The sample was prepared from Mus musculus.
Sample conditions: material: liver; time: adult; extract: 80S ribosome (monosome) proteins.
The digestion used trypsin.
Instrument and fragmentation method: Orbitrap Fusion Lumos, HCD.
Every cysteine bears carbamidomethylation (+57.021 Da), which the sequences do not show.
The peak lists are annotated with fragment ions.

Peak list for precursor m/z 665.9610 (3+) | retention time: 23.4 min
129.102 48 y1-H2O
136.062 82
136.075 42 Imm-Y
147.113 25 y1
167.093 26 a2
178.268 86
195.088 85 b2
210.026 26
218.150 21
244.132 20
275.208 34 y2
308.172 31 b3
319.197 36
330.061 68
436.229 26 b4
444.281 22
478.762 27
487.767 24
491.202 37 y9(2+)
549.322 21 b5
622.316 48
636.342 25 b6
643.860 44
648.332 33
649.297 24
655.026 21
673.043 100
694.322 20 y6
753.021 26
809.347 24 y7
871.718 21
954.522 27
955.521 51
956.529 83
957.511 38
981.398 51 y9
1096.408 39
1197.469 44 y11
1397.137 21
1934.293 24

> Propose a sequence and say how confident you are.
GHIQLSYTDGDDCGSDKK
Assignment confidence: 99%
Runners-up: none in contention